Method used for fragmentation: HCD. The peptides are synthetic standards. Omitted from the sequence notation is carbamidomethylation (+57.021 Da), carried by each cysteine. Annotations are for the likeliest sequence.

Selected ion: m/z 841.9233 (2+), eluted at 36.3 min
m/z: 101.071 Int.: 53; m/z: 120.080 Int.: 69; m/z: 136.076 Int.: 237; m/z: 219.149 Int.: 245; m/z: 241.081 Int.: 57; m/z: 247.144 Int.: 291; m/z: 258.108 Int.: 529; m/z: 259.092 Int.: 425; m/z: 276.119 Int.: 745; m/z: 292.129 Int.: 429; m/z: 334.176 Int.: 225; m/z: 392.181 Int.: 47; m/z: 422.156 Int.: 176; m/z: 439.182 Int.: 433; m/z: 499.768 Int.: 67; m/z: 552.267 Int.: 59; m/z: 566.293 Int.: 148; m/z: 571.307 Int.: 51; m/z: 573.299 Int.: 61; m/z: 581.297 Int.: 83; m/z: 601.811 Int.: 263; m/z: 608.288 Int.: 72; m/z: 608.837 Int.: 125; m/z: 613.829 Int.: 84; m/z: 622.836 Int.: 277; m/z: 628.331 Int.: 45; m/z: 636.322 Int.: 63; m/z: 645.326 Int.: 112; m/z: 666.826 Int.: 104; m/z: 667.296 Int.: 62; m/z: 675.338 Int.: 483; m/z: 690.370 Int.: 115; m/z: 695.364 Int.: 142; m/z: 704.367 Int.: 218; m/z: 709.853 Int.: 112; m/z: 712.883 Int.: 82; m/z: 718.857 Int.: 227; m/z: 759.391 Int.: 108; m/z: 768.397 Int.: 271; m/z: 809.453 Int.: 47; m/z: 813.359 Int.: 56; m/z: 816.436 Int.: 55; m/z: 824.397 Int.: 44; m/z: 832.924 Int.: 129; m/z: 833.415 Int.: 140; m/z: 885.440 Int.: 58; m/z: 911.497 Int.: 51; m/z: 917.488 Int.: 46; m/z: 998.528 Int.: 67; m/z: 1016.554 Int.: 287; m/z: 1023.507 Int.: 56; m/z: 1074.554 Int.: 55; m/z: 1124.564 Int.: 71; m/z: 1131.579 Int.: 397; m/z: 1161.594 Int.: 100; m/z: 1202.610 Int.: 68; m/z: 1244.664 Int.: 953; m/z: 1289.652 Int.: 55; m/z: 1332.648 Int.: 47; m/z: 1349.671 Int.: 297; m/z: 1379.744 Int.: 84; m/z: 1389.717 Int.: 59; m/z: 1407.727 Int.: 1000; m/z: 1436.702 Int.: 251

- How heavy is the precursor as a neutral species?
  1681.832 Da [(m/z − 1.00728) × 2].

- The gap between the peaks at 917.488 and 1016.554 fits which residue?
  Here the gap is 99.066, a match for valine (V) with its residue mass of 99.068.

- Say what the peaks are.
  101.071 = imm Q, 120.080 = imm F, 136.076 = imm Y, 219.149 = a2, 247.144 = b2, 258.108 = y2-H2O, 259.092 = y2-NH3, 276.119 = y2, 292.129 = int(YQ), 334.176 = b3, 392.181 = int(DLY), 422.156 = y3-NH3, 439.182 = y3, 552.267 = y4, 566.293 = b10^2+, 613.829 = b11-H2O^2+, 622.836 = b11^2+, 666.826 = y11-NH3^2+, 667.296 = y5, 675.338 = y11^2+, 695.364 = b12-H2O^2+, 704.367 = b12^2+, 709.853 = y12-H2O^2+, 718.857 = y12^2+, 759.391 = b13-H2O^2+, 768.397 = b13^2+, 816.436 = b7, 832.924 = precursor-H2O^2+, 833.415 = precursor-NH3^2+, 917.488 = b8, 1016.554 = b9, 1023.507 = y8, 1124.564 = y9, 1131.579 = b10, 1244.664 = b11, 1332.648 = y11-NH3, 1349.671 = y11, 1389.717 = b12-H2O, 1407.727 = b12, 1436.702 = y12

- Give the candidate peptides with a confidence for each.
  VFSPQTRTVDLYQE, probability 99%